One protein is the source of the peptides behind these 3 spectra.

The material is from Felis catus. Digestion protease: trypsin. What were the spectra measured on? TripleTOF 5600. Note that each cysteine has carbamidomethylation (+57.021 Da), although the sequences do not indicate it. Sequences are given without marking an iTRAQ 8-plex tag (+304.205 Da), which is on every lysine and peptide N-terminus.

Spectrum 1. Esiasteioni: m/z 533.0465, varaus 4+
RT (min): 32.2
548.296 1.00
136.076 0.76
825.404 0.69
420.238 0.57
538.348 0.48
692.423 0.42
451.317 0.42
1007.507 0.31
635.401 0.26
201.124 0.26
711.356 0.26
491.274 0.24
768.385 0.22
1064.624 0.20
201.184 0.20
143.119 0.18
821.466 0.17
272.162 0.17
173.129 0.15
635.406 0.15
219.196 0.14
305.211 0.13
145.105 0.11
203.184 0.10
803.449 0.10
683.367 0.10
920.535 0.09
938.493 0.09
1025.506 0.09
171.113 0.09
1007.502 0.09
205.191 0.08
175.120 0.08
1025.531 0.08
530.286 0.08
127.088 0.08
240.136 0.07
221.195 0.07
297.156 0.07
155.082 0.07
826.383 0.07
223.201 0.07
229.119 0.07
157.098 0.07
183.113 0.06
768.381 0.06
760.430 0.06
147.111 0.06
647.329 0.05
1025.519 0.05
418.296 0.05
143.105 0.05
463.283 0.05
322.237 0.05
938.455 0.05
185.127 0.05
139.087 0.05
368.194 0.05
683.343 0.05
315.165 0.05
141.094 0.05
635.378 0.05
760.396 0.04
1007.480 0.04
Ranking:
1. DAGYGGISLAVEGPSK [0.99]
Labelled peaks:
- b3, 548.296
- immonium Y, 136.076
- b6, 825.404
- b1, 420.238
- y2, 538.348
- y4, 692.423
- y1, 451.317
- b8-18, 1007.507
- y3, 635.401
- int. IS, 201.124
- b4, 711.356
- b2, 491.274
- int. GI-28, 143.119
- y5, 821.466
- int. SLA, 272.162
- int. IS-28, 173.129
- whole tag, 305.211
- y5-18, 803.449
- a4, 683.367
- y6, 920.535
- b7, 938.493
- int. GI, 171.113
- b3-18, 530.286
- int. GP-28, 127.088
- int. GP, 155.082
- int. VE, 229.119
- int. IS-18, 183.113
- b5, 768.381
- b8, 1025.519
- a2, 463.283
- int. LA, 185.127
- int. GGIS, 315.165

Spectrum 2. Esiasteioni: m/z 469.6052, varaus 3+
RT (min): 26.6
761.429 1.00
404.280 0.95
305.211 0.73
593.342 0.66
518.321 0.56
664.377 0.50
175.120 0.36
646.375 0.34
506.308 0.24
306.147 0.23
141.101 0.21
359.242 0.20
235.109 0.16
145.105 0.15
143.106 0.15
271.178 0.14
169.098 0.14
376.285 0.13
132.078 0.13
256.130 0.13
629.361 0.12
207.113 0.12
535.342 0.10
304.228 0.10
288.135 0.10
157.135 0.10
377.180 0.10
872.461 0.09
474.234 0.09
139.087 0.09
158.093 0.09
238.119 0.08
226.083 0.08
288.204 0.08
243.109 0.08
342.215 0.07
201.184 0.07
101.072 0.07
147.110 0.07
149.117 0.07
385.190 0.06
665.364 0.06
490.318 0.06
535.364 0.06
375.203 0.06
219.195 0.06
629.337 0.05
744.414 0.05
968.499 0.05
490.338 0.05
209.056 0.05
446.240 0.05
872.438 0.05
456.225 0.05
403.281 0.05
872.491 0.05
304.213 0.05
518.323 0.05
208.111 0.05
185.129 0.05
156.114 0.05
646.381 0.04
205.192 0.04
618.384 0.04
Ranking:
1. VNQPASFAIR [0.99]
Labelled peaks:
- y7, 761.429
- b1, 404.280
- whole tag, 305.211
- y5, 593.342
- y6, 664.377
- y1, 175.120
- y4, 506.308
- int. ASF, 306.147
- int. PA-28, 141.101
- y3, 359.242
- int. SF, 235.109
- y2-17, 271.178
- int. PA, 169.098
- a1, 376.285
- int. PAS, 256.130
- b3-17, 629.361
- int. SF-28, 207.113
- int. ASF-18, 288.135
- int. ASFA, 377.180
- y8-17, 872.461
- int. PASFA, 474.234
- y1-17, 158.093
- int. PAS-18, 238.119
- y2, 288.204
- int. NQ, 243.109
- y3-17, 342.215
- immonium Q, 101.072
- b2, 518.323
- int. AI, 185.129
- b3, 646.381
- a3, 618.384

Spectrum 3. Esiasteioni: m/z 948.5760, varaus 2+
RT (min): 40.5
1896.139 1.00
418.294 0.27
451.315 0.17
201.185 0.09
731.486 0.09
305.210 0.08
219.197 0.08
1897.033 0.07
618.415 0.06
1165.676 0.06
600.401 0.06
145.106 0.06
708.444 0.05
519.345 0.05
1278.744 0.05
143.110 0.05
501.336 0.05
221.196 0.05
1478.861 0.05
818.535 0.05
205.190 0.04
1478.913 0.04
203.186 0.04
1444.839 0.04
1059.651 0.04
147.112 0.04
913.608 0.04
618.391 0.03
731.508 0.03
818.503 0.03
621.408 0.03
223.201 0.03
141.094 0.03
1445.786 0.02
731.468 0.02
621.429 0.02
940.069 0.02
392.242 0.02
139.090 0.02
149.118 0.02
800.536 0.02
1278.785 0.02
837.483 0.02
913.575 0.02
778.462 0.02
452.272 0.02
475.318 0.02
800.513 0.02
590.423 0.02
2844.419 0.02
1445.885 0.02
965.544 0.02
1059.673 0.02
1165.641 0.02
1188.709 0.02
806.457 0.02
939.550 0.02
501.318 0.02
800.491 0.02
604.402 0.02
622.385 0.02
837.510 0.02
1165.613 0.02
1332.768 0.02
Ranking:
1. LTVLSLQESGLK [0.99]
Labelled peaks:
- b1, 418.294
- y1, 451.315
- b4, 731.486
- whole tag, 305.210
- b3, 618.415
- y8, 1165.676
- b3-18, 600.401
- y4, 708.444
- b2, 519.345
- y9, 1278.744
- b2-18, 501.336
- y11, 1478.861
- b5, 818.535
- b6-18, 913.608
- y3, 621.429
- prec-17^2, 940.069
- b5-18, 800.513
- a3, 590.423
- y6, 965.544
- b7, 1059.673
- b8, 1188.709
- y3-17, 604.402
- y5, 837.510
- b10, 1332.768

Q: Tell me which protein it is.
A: Calponin-homology (CH) domain-containing protein (FLNB, A0ABI7YC43).